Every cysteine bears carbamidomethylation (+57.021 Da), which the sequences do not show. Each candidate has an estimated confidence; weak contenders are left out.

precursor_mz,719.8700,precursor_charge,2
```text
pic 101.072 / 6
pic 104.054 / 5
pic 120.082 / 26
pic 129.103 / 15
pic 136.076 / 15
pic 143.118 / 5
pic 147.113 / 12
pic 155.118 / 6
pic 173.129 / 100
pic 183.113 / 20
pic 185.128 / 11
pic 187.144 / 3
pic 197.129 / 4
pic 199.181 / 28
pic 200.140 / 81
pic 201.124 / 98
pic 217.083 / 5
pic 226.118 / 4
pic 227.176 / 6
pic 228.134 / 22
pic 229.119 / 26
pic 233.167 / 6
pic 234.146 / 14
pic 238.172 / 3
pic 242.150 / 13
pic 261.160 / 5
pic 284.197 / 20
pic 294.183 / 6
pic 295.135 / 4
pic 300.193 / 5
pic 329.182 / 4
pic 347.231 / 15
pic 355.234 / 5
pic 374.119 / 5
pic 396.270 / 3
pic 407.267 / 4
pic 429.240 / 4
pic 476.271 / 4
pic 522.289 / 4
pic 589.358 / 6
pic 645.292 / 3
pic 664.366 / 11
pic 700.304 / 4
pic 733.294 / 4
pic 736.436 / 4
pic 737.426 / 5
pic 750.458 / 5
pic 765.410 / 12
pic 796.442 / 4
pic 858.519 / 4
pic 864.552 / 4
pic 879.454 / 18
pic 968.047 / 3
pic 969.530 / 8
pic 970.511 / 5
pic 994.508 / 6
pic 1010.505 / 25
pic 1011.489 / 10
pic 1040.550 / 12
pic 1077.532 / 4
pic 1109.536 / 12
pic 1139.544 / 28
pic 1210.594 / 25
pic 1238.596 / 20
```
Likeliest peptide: TVVEMNTAADIFK (very strong)
Chemical formula: C63H103N15O21S; Bond coverage: 10 of 12; Source protein: Cohesin subunit SA-2 (STAG2, Q8N3U4); Residues: 875-887; Species: Homo sapiens; Stretches of unproven order: T1-V2
Fragment annotation: {"104.054": "M immonium", "120.082": "F immonium", "129.103": "y1-H2O", "147.113": "y1", "173.129": "a2", "183.113": "b2-H2O", "201.124": "b2", "229.119": "int VE", "233.167": "int IF-CO", "261.160": "int IF", "294.183": "y2", "300.193": "b3", "407.267": "y3", "429.240": "b4", "522.289": "y4", "664.366": "y6", "765.410": "y7", "879.454": "y8", "1010.505": "y9", "1139.544": "y10", "1238.596": "y11"}

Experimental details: The material is from Homo sapiens. Recorded for this sample: material: cultured cells; fraction: HILIC fraction 07. MS/MS fragmentation: HCD.